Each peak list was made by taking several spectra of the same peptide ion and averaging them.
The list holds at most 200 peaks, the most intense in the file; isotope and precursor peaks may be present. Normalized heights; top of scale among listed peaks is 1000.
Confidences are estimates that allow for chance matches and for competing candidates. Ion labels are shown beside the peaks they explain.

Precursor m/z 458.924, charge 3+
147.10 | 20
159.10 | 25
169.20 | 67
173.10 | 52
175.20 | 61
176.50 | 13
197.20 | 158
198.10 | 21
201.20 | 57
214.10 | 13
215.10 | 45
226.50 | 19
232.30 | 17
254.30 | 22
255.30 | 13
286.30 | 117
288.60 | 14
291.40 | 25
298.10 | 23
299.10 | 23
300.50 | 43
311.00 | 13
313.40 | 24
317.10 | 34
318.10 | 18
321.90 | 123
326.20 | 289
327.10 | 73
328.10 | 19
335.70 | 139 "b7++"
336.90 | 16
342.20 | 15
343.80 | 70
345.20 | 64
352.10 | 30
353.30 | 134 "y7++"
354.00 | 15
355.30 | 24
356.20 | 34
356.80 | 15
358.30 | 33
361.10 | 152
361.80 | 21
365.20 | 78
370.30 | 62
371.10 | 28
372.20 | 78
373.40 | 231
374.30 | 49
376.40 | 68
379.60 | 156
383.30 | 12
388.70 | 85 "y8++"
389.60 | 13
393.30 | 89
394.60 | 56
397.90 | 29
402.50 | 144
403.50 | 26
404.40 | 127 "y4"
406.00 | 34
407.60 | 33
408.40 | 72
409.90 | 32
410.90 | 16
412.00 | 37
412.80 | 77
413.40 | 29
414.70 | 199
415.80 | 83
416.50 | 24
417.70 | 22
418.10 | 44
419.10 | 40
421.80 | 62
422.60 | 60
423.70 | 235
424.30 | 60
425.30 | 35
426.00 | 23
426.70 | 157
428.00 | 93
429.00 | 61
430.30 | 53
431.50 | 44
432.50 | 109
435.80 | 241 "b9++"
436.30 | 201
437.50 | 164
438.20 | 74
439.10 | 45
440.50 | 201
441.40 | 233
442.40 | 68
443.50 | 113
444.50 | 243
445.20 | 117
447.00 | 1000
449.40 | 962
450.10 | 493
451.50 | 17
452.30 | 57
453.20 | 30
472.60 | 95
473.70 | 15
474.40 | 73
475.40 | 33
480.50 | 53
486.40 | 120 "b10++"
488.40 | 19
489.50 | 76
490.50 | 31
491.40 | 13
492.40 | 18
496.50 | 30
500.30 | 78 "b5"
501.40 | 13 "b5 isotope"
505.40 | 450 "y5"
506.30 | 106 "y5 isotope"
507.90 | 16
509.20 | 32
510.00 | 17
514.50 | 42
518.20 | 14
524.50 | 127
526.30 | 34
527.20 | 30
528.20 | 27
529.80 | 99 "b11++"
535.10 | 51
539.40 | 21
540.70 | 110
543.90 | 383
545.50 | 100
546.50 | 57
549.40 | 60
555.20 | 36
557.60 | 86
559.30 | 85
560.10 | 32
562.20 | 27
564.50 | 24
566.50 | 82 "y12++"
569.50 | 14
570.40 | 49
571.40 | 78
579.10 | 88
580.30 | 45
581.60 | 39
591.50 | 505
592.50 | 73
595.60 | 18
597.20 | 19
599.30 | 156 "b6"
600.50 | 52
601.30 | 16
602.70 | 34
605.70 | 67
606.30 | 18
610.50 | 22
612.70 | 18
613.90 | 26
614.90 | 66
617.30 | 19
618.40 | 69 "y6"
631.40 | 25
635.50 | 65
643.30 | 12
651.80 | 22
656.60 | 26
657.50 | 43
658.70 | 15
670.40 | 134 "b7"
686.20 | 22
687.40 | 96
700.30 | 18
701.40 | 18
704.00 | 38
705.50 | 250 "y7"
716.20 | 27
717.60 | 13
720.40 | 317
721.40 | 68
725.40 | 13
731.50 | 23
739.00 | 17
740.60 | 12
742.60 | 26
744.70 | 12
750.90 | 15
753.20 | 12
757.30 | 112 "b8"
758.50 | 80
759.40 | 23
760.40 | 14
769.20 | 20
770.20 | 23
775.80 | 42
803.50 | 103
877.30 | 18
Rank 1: DQKGAVASLTSVAK
Posterior probability: 99%
Lower-ranked matches: n/a
Formula: C58H103N17O21 | Cleavages seen: 8 of 13 | From protein: Formate acetyltransferase 1 (pflB, P09373) | Residues: 641-654 | Species: Escherichia coli

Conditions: Species: Escherichia coli. Method used for fragmentation: CID. Fragment tolerance: 0.5 m/z.